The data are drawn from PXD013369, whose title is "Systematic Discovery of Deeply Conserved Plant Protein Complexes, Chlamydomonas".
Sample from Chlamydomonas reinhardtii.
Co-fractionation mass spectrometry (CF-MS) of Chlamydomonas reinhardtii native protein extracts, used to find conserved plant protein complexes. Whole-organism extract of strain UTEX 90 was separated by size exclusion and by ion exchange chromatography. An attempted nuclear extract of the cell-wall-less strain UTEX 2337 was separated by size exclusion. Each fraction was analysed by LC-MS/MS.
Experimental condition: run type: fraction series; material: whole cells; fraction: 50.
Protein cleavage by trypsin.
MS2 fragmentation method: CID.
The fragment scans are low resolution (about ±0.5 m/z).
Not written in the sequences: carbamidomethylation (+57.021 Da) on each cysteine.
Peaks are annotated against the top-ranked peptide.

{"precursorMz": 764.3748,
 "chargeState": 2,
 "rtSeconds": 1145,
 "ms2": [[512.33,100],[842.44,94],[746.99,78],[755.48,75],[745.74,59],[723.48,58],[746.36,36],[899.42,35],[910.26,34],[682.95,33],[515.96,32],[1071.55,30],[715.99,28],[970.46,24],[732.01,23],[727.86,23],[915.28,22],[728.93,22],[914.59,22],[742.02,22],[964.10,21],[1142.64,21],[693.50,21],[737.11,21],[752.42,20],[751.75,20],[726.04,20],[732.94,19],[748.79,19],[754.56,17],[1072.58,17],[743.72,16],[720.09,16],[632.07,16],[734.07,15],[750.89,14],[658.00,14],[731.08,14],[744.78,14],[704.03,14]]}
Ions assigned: {"y7": 899.42, "y8 +A": 970.46, "y9 +T": 1071.55, "y10 +A": 1142.64, "y12++ +AT": 658.00, "y13++ +A": 693.50, "p-H2O++": 755.48, "y9 iso1": 1072.58}
Interpretation: AAAATATAHSEELER
Confidence: secure
Elemental formula: C62H102N20O25; Precursor mass error: +1.7 ppm; Bond coverage: 6 of 14; Organism: Chlamydomonas reinhardtii; Measured neutral mass: 1526.735 Da; Termini: one end was not made by the enzyme; Order not shown by the fragments: A4-T5, H9-R15